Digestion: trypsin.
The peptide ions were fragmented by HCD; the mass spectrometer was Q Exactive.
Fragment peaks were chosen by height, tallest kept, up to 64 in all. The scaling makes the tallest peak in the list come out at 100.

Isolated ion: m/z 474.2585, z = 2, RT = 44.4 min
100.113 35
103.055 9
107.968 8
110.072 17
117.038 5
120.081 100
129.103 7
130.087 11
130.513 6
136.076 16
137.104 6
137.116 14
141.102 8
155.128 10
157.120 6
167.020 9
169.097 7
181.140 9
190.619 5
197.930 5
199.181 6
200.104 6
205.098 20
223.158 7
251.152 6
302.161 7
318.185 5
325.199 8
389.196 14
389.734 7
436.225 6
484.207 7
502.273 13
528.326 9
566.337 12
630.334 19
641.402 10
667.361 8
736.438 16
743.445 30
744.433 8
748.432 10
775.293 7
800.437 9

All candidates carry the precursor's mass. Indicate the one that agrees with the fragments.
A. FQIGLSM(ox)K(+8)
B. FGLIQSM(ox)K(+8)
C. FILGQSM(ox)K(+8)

Pick B, FGLIQSM(ox)K(+8). The b and y ions that match come to 5 for A, 7 for B and 4 for C.

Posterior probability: 99%
Assigned peaks:
120.081: Imm-F
137.116: y1-H2O
155.128: y1
205.098: b2
302.161: y2
318.185: b3
325.199: y3-CH4SO
389.196: y3
566.337: y5-CH4SO
630.334: y5
800.437: y7